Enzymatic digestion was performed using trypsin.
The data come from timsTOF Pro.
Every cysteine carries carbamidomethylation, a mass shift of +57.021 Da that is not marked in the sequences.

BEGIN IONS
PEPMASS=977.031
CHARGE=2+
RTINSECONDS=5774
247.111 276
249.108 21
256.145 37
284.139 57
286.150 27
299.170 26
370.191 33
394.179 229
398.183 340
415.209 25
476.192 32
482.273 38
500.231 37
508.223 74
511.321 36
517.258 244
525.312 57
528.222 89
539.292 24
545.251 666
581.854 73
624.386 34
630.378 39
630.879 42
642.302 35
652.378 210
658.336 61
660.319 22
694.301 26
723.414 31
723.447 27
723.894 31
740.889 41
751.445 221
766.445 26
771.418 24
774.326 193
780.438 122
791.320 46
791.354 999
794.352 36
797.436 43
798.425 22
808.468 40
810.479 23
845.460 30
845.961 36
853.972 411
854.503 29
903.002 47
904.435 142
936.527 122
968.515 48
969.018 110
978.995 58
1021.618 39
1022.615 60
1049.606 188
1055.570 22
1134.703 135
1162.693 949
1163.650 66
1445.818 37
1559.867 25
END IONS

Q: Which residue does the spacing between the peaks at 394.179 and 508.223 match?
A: The distance between the peaks is 114.044, which fits the residue mass of asparagine (N), 114.043.

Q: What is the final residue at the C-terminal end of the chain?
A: Methionine [M].

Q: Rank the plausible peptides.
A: REPIGVVGQIIPWNFPM (0.99)

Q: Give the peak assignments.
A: 791.354 y6, 1162.693 b11, 545.251 internal-PWNF, 853.972 b15^2, 398.183 internal-PWN, 247.111 y2, 394.179 y3, 751.445 b7, 652.378 b6, 774.326 y6-NH3, 1049.606 b10, 904.435 y7, 1134.703 a11, 780.438 b14^2, 936.527 b9, 969.018 prec-NH3^2 13C, 508.223 y4, 581.854 b11^2, 284.139 internal-PW, 525.312 b10^2, 968.515 prec-NH3^2, 630.879 b12^2 13C, 808.468 b8, 630.378 b12^2, 1021.618 a10, 1445.818 b13, 256.145 internal-PW-CO, 845.961 b15-NH3^2 13C, 642.302 internal-PWNFP, 624.386 a6, 723.414 b13^2, 845.460 b15-NH3^2, 723.447 a7, 286.150 b2, 694.301 y5, 299.170 internal-GQI, 1559.867 b14